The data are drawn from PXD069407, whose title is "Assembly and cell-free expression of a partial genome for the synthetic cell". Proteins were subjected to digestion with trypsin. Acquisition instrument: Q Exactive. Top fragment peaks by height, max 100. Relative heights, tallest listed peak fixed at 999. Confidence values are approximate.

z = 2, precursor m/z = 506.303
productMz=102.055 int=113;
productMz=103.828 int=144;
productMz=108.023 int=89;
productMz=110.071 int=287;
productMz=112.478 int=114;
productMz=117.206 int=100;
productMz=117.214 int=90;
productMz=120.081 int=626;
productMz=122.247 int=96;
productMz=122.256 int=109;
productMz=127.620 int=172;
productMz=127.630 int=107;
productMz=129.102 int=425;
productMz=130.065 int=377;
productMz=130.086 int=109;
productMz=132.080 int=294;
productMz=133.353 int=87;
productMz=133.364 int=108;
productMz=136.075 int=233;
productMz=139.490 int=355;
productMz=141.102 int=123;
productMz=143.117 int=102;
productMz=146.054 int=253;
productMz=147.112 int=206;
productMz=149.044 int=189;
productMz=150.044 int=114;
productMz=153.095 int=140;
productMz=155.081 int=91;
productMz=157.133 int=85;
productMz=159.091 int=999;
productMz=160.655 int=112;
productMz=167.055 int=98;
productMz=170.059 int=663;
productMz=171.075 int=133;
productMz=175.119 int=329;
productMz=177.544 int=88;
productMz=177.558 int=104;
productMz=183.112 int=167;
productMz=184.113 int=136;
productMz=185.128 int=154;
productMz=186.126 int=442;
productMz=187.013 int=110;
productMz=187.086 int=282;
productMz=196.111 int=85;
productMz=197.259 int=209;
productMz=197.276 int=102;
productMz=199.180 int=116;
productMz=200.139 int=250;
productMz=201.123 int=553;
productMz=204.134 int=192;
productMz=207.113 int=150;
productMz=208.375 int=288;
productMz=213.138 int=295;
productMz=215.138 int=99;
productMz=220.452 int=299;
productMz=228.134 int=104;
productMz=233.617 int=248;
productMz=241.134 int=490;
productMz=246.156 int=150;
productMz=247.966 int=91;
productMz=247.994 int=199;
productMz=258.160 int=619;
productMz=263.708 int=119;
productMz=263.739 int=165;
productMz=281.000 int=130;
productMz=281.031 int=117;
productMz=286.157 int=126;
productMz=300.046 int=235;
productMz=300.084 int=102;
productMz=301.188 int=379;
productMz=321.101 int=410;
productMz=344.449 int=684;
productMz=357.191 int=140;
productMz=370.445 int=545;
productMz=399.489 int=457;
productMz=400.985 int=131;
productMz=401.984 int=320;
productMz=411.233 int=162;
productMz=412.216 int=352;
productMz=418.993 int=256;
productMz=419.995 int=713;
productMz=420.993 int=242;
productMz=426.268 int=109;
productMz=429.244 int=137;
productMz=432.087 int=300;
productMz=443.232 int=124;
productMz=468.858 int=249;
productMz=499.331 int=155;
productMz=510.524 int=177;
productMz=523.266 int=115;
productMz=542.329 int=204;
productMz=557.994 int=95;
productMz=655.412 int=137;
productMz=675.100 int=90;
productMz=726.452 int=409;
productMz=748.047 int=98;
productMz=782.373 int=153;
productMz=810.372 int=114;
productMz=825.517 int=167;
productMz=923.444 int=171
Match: WVALIQPGK (almost certain, 99%)
Mods: none; Chemical formula: C49H78N12O11; Calculated mass: 1010.5913 Da; Share of listed intensity explained: 21%; Bond coverage: 8 of 8; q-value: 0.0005; Source protein: Large ribosomal subunit protein uL16 (rplP, P0ADY9); Cleavage: one end was not made by the enzyme; Order not shown by the fragments: none
Matched peaks: 159.091 Imm-W | 258.160 a2 | 129.102 y1-H2O | 726.452 y7 | 301.188 y3 | 412.216 y4-NH3 | 147.112 y1 | 542.329 y5 | 204.134 y2 | 825.517 y8 | 411.233 y4-H2O | 357.191 b3 | 429.244 y4 | 655.412 y6 | 286.157 b2 | 130.086 y1-NH3